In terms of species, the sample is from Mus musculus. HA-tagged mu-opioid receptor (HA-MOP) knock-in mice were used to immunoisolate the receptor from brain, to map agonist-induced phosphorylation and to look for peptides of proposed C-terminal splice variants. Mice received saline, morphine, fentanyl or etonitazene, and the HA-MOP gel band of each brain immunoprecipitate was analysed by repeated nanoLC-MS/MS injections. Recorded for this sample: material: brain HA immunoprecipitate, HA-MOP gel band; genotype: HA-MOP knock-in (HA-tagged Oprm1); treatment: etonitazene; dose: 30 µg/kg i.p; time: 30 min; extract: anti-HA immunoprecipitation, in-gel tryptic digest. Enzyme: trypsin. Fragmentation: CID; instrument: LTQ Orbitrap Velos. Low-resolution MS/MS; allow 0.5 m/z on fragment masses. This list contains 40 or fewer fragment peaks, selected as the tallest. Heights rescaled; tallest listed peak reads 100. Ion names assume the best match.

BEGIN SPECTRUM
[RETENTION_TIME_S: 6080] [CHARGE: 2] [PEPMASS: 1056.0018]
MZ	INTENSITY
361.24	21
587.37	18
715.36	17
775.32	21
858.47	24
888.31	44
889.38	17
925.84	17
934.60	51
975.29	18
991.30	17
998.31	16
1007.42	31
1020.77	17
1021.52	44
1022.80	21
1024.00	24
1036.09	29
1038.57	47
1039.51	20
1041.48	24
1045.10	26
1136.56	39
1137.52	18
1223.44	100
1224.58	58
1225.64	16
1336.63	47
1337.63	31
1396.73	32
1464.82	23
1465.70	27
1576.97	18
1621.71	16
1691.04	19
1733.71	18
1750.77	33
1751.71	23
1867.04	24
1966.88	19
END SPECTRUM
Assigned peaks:
y3	361.24
y5	587.37
y6	715.36
y7	858.47
y8	1021.52
y9	1136.56
y10	1223.44
y11	1336.63
y12	1464.82
y15²⁺	934.60
b6	775.32
b7	888.31
b8	975.29
b11	1396.73
b14	1750.77
b14-NH3	1733.71
b7 isotope	889.38
y9 isotope	1137.52
y10 isotope	1224.58
y11 isotope	1337.63
b14 isotope	1751.71
Likeliest peptide: DQM[Oxidation]QQQLSDYE[Methyl]QLLDVK [fairly confident, 90%]
Modifications: oxidation on M3 and methylation on E11; Molecular formula: C89H143N23O34S; Monoisotopic mass: 2109.9889 Da; Matched intensity: 62%; Backbone bonds with an ion: 10 of 16; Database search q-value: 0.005; Organism: Mus musculus; Residues whose order the peaks leave open: D1-Q2, M3-Q5, D15-K17